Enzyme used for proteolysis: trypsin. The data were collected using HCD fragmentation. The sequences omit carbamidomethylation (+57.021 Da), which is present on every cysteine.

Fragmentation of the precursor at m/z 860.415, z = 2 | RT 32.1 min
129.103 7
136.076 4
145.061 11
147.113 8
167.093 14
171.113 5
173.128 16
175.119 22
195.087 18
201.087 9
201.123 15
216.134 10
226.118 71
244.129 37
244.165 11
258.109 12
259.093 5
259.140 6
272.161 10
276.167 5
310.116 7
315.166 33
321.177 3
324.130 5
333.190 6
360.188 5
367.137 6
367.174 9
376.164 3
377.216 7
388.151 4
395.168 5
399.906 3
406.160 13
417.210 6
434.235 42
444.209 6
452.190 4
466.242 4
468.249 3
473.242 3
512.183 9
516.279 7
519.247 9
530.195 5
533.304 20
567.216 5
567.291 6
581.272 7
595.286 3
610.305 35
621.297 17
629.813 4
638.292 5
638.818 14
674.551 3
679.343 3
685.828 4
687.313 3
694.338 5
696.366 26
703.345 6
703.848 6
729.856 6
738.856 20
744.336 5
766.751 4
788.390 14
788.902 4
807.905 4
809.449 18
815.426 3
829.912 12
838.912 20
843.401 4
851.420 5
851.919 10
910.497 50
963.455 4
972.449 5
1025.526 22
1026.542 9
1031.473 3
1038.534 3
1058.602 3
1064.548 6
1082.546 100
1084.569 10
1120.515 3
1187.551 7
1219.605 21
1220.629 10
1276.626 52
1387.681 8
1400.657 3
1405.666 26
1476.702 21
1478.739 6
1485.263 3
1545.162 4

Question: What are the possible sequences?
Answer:
1. [Carbamyl]-TVAEGHGDTLYVGTTR: 0.99

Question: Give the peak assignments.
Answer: 1082.546 is y(10) | 226.118 is b(2)-H2O | 1276.626 is y(12) | 910.497 is y(8) | 434.235 is y(4) | 244.129 is b(2) | 610.305 is y(11)^2+ | 315.166 is b(3) | 696.366 is y(6) | 1405.666 is y(13) | 1025.526 is y(9) | 175.119 is y(1) | 1219.605 is y(11) | 1476.702 is y(14) | 738.856 is y(14)^2+ | 533.304 is y(5) | 195.087 is GH internal | 809.449 is y(7) | 167.093 is GH-CO internal | 788.390 is y(15)^2+ | 638.818 is y(12)^2+ | 258.109 is AEG internal | 145.061 is b(1) | 216.134 is a(2) | 201.087 is AE internal | 310.116 is HGD internal | 377.216 is y(3) | 516.279 is y(5)-NH3 | 259.140 is y(2)-NH3 | 367.137 is GHGD internal | 417.210 is y(4)-NH3 | 703.848 is y(13)^2+ M+1 | 444.209 is b(4) | 729.856 is y(14)-H2O^2+ | 703.345 is y(13)^2+ | 395.168 is AEGH internal | 694.338 is y(13)-H2O^2+ | 638.292 is b(6) | 276.167 is y(2) | 324.130 is EGH internal | 360.188 is y(3)-NH3 | 851.420 is prec-H2O^2+ | 171.113 is VA internal | 136.076 is imm. Y | 629.813 is y(12)-H2O^2+ | 679.343 is y(6)-NH3

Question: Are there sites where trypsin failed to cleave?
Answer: Zero.

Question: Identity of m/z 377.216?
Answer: Peak m/z 377.216 -> y(3): the last 3 residues (TTR), charge 1+.

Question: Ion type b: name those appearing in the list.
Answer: b1, b2, b3, b4 and b6.